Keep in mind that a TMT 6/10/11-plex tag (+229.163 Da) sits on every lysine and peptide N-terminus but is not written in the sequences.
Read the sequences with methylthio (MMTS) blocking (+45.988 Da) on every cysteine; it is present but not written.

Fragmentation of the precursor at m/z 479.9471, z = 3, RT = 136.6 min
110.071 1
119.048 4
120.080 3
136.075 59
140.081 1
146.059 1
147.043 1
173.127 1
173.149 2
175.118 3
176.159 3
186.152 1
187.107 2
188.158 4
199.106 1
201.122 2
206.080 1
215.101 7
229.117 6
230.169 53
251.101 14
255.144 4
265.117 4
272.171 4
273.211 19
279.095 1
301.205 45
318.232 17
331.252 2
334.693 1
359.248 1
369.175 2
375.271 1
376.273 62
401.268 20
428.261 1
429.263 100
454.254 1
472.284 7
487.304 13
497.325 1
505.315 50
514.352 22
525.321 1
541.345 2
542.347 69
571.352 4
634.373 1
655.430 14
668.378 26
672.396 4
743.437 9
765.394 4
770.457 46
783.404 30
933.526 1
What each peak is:
376.273	y1
505.315	y2
668.378	y3
334.693	y3^2
783.404	y4
301.205	b1
429.263	b2
542.347	b3
655.430	b4
770.457	b5
933.526	b6
359.248	y1-NH3
487.304	y2-H2O
765.394	y4-H2O
525.321	b3-NH3
273.211	a1
401.268	a2
514.352	a3
201.122	int. LD-CO
229.117	int. LD
251.101	int. DY-CO
279.095	int. DY
136.075	immonium Y
230.169	tag ion
Proposed peptide: AQLLDYEK
Estimated confidence: almost certain
Lower-ranked matches: none close
Chemical formula: C60[13C]8H110N12[15N]2O19; Theoretical neutral mass: 1436.8281 Da; Precursor mass error: -6.0 ppm; Matched intensity: 86%; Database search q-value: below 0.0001; Order taken from the database: none

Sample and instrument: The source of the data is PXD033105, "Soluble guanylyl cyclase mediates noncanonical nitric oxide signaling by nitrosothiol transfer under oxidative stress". Organisms in this study: Mus musculus and Rattus norvegicus. Digestion enzyme: trypsin. Instrument | Q Exactive HF.